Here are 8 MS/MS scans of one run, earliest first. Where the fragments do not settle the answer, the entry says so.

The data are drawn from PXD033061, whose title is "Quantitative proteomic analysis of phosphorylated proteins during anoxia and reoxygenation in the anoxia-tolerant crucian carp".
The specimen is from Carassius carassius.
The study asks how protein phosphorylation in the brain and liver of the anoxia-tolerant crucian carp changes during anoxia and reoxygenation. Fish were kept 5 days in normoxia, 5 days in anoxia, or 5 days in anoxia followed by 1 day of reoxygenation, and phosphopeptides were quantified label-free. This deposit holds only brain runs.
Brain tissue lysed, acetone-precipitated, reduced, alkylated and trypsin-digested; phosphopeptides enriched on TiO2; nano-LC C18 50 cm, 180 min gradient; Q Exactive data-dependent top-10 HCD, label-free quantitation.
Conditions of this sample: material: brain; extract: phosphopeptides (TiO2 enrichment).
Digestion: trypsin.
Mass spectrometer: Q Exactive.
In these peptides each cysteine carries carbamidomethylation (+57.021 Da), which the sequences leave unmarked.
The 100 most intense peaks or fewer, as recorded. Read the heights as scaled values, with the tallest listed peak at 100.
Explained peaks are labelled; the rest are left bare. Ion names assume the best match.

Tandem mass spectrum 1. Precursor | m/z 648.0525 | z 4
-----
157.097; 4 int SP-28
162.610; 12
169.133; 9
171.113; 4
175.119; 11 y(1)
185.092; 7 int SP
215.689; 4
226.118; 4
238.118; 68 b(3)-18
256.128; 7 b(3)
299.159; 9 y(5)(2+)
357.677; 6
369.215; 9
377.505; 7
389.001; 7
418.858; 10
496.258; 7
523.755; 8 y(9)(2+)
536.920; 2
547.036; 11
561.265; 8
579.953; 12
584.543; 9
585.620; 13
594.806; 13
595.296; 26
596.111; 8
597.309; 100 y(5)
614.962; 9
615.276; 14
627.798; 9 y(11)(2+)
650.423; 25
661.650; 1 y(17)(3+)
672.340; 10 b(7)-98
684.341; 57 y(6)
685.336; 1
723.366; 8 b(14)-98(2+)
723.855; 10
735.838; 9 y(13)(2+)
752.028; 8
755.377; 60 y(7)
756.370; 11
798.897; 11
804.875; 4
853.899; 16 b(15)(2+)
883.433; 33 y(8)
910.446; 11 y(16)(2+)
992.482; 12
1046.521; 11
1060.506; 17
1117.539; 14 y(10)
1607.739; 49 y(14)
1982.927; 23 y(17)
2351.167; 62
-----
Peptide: SAPS[Phospho]ALYLVHTDHAYQASPTHSR
ID confidence: 0.60
Other candidates: S[Phospho]APSALYLVHTDHAYQASPTHSR (confidence 0.40)
Same sequence; the site is what is uncertain.

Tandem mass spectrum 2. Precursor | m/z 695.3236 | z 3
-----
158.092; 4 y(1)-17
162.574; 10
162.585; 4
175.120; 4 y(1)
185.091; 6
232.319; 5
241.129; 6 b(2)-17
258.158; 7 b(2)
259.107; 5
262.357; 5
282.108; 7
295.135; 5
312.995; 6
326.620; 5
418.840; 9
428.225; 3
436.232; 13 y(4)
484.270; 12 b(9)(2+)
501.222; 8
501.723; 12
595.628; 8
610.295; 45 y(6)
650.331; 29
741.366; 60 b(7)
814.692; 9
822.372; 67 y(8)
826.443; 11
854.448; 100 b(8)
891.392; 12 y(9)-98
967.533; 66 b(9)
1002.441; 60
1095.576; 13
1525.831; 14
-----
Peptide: TRPQSGNLLQS[Phospho]PDSSFGGR
ID confidence: 0.99

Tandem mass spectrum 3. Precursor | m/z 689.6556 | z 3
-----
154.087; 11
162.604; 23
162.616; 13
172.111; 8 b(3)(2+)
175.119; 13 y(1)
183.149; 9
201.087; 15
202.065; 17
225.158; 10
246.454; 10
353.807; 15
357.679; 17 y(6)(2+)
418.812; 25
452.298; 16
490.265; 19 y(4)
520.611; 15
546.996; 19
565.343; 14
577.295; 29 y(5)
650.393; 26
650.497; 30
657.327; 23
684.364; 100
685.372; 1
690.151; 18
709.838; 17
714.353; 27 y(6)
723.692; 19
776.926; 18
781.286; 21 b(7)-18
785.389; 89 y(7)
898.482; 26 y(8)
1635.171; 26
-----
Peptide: RVSS[Phospho]DSSVAEALAHSDSLR
ID confidence: 0.35
Other candidates: RVS[Phospho]SDSSVAEALAHSDSLR (confidence 0.25); RVSSDS[Phospho]SVAEALAHSDSLR (confidence 0.15); RVSSDSS[Phospho]VAEALAHSDSLR (confidence 0.15)
Same sequence; the site is what is uncertain.

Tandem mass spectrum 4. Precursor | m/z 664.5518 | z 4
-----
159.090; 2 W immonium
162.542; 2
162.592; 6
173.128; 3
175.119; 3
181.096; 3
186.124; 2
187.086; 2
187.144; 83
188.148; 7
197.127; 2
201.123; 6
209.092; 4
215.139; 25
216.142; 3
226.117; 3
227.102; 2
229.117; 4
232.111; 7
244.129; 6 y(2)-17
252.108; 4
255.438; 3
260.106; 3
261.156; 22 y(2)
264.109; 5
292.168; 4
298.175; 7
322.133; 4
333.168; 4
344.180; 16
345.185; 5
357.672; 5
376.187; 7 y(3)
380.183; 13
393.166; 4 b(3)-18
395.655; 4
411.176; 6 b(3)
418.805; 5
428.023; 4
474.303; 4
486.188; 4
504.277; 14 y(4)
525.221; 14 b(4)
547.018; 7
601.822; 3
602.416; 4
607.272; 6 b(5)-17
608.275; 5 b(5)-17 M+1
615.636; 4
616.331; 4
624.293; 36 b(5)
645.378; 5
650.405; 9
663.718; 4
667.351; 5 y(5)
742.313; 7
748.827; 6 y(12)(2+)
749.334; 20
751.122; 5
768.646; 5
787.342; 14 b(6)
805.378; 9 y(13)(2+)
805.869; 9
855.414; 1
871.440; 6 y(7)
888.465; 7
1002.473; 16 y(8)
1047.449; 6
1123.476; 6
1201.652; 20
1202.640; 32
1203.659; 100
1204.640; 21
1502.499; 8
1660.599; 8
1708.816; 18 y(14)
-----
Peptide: SWHNVYCVINNHEMGFYKDNK
ID confidence: 0.99

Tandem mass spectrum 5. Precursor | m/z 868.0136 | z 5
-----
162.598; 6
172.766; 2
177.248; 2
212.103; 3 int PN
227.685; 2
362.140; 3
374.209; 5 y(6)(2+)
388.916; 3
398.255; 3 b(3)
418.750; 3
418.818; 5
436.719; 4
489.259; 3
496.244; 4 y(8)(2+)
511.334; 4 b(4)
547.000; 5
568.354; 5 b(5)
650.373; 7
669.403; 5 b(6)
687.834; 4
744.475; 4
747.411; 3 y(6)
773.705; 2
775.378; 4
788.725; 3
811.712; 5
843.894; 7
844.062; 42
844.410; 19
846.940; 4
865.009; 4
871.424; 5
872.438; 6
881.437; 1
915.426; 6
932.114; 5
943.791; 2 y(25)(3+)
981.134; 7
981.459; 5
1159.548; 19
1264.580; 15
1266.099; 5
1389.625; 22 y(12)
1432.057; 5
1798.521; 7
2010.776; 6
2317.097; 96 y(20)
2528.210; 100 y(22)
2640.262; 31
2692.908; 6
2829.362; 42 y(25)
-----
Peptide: RLQLGTS[Phospho]QEGQTQSTLPNPCHGHLLLPEGDEDESSLRR
ID confidence: 0.60
Other candidates: RLQLGTSQEGQTQS[Phospho]TLPNPCHGHLLLPEGDEDESSLRR (confidence 0.10); RLQLGTSQEGQT[Phospho]QSTLPNPCHGHLLLPEGDEDESSLRR (confidence 0.10); RLQLGTSQEGQTQST[Phospho]LPNPCHGHLLLPEGDEDESSLRR (confidence 0.05)
Same sequence; the site is what is uncertain.

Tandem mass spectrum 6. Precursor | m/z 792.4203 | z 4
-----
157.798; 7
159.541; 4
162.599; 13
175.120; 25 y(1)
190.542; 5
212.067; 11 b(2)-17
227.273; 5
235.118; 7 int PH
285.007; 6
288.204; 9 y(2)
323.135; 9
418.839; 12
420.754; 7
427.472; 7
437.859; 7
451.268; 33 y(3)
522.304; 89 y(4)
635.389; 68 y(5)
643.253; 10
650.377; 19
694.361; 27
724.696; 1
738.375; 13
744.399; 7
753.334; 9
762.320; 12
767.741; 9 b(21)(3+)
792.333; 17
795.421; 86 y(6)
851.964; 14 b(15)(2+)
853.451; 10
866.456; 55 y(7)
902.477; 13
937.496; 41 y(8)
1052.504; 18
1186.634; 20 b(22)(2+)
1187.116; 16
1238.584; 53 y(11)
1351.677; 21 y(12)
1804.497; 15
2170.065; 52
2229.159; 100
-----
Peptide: NNKPVHTTILNPHVHLIGEDAACIAYIR
ID confidence: 0.90

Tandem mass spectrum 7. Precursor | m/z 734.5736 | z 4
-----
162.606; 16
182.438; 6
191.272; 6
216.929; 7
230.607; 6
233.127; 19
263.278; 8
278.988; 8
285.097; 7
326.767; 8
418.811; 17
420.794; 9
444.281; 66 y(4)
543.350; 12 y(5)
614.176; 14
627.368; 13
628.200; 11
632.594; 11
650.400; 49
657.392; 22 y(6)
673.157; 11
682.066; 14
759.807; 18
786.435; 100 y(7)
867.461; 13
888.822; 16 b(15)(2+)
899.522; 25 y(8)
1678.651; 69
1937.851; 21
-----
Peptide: KKQGSIDSDMEDS[Phospho]DCPYIENVPSIK
ID confidence: 0.30
Other candidates: KKQGS[Phospho]IDSDMEDSDCPYIENVPSIK (confidence 0.30); KKQGSIDS[Phospho]DMEDSDCPYIENVPSIK (confidence 0.30)
Same sequence; the site is what is uncertain.

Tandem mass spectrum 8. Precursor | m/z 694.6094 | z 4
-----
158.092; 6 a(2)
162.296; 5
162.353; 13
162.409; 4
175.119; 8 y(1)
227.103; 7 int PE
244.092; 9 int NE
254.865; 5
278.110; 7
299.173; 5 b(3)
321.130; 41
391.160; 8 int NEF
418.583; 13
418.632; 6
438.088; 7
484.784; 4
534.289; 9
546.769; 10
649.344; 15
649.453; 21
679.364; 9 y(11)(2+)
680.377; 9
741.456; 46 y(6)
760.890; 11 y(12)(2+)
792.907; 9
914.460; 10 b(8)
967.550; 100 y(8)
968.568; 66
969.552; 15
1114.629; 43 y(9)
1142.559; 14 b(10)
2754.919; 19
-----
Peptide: NALKQETEVELYNEFPEPIKLDR
ID confidence: 0.90